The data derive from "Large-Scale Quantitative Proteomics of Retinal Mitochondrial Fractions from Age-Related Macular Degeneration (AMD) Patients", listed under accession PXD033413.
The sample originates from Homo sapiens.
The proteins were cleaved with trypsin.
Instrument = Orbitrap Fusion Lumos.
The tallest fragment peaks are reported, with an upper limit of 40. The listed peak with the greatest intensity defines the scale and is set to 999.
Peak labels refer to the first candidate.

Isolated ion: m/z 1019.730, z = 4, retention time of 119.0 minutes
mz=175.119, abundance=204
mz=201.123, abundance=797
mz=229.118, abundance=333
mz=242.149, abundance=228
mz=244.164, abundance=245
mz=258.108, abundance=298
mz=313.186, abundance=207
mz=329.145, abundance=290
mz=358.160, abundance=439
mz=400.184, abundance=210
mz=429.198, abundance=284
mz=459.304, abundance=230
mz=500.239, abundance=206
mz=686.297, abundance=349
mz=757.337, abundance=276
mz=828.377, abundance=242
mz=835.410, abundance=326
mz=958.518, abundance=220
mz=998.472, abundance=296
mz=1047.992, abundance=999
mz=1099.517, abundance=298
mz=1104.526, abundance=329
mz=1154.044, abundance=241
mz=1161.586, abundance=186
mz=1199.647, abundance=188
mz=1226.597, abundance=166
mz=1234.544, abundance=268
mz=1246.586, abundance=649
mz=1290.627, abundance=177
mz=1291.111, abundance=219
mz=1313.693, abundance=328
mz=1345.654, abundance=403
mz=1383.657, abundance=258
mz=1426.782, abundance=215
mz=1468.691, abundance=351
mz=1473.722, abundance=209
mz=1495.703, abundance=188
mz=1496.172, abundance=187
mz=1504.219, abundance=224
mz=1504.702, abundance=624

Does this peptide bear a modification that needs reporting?
Yes: carbamidomethylation on C23 and carbamidomethylation on C32.

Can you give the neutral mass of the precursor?
In daltons, 4074.891, from (m/z − 1.00728) × 4.

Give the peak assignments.
m/z 175.119: y1
m/z 201.123: a2
m/z 229.118: b2
m/z 242.149: int(LQ)
m/z 258.108: int(AAD)
m/z 313.186: int(ALQ)
m/z 329.145: int(AADA)
m/z 358.160: b3
m/z 429.198: b4
m/z 459.304: y4
m/z 500.239: b5
m/z 686.297: b7
m/z 757.337: b8
m/z 828.377: b9
m/z 835.410: y7
m/z 998.472: y8
m/z 1047.992: y17++
m/z 1099.517: y9
m/z 1104.526: y18++
m/z 1246.586: y10
m/z 1345.654: y11
m/z 1468.691: y25++
m/z 1473.722: y12
m/z 1495.703: y26-NH3++
m/z 1504.219: y26++

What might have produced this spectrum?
{"DLEAADAAALQAGNGEEEILPHC[Carbamidomethyl]NLQVFTYTC[Carbamidomethyl]DVGKR": 0.99}

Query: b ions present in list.
b2, b3, b4, b5, b7, b8 and b9.

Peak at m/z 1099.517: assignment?
The ion y9 gives the peak at m/z 1099.517; it corresponds to the last 9 residues (TYTCDVGKR), charge 1+.

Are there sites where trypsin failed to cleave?
1 skipped, after K36.

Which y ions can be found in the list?
y1, y4, y7, y8, y9, y10, y11, y12, y17, y18, y25 and y26.